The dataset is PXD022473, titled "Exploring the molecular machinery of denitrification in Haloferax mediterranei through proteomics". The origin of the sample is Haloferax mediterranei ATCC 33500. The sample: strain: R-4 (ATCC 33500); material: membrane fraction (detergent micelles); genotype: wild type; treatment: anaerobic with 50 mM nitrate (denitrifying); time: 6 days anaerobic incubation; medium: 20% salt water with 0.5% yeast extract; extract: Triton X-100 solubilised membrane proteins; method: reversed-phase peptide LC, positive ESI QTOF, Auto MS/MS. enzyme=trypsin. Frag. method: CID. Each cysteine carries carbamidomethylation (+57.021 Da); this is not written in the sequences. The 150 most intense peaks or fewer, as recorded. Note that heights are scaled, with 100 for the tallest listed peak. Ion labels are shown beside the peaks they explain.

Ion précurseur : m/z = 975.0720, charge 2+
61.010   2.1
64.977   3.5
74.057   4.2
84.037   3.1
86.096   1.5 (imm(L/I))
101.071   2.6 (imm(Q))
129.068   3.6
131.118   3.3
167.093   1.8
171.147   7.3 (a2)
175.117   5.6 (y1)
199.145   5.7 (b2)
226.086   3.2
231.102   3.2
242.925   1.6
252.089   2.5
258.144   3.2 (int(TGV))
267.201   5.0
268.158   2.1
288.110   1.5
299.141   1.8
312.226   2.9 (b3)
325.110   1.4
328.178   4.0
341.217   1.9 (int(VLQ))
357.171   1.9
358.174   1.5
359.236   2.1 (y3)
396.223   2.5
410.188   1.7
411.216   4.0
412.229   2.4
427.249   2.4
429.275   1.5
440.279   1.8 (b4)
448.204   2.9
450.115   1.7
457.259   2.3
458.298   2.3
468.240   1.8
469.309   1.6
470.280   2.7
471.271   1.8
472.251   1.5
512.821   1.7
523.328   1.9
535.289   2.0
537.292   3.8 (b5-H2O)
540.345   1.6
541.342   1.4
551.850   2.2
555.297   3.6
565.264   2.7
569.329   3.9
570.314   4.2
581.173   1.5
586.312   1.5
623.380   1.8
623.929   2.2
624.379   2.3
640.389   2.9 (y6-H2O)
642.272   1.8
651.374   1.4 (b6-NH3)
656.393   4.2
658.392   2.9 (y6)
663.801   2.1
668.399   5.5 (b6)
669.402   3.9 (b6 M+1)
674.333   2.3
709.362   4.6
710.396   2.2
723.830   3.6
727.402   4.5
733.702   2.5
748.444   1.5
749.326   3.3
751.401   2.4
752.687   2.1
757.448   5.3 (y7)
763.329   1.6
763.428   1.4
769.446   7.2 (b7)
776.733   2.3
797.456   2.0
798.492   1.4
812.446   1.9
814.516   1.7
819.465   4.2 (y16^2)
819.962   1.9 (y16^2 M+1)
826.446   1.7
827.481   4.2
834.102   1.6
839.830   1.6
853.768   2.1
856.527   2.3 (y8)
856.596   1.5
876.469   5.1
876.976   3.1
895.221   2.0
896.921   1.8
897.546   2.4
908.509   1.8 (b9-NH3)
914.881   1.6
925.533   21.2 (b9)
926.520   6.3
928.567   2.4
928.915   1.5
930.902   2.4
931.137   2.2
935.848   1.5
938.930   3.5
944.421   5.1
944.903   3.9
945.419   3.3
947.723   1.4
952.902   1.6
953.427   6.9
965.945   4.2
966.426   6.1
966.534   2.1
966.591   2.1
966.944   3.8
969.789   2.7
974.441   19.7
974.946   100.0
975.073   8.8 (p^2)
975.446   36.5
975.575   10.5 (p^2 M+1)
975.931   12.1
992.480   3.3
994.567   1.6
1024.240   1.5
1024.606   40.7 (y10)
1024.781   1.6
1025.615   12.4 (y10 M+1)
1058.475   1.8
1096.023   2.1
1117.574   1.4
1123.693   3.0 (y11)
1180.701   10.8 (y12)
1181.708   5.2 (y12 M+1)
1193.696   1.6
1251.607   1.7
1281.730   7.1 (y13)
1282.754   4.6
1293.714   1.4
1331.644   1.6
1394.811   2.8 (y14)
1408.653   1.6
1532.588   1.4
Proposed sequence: VVLQDLTGVPAVVDLAALR
Match probability: 0.99
Calculated mass: 1948.1357 Da
Backbone bonds with an ion: 13 of 18
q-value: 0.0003
Protein: Aconitate hydratase (acnA, I3R1X8)
Position in protein: 86-104
Neutral mass: 1948.129 Da
Order not fixed by the main ion series: P10-A11, D14-A16, A17-L18